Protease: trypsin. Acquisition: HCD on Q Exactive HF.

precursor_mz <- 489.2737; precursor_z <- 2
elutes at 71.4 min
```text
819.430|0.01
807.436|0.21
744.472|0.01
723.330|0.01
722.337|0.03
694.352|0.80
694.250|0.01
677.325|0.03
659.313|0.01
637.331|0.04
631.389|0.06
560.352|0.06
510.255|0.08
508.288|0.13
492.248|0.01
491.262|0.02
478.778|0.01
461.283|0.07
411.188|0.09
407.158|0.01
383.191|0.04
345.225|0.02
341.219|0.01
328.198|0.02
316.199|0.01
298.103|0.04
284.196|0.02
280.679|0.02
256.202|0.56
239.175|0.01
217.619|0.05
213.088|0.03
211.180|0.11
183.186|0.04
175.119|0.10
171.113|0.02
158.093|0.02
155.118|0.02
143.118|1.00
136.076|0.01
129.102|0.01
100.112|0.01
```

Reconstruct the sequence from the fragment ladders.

Precursor m/z = 489.2737, charge = 2+, neutral mass = 976.533 Da.

y ions in order from the C-terminus, measured from water plus a proton (19.018):
y1 175.119: +156.101 = R
y3 345.225: +170.106 = a gap that could be A + V, or G + L/I
y4 508.288: +163.063 = Y
y5 637.331: +129.043 = E
y6 694.352: +57.021 = G
y7 807.436: +113.084 = L/I
From: last y ion; to: whole peptide (MH+); difference: 170.10 = L/I with the terminal +57.02

b series | from N-terminus | start H+ (1.007):
b1 171.113: +170.106 = L/I with the terminal +57.02
b2 284.196: +113.083 = L/I
b3 341.219: +57.023 = G

Combined: [Carbamidomethyl]-LLGEY[gap 170.106]R. These steps give only the mass of each gap. Read L as L or I.

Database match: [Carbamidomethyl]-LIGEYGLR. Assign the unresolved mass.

The gap of 170.106 is GL, calculated 170.106.
The whole peptide comes to 976.534 Da, against 976.533 measured.

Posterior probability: 0.90
Interpreted peaks: 136.076 immonium Y; 143.118 a1; 158.093 y1-NH3; 171.113 b1; 175.119 y1; 256.202 a2; 284.196 b2; 328.198 y3-NH3; 341.219 b3; 345.225 y3; 407.158 internal GEYG; 491.262 y4-NH3; 508.288 y4; 637.331 y5; 677.325 y6-NH3; 694.352 y6; 807.436 y7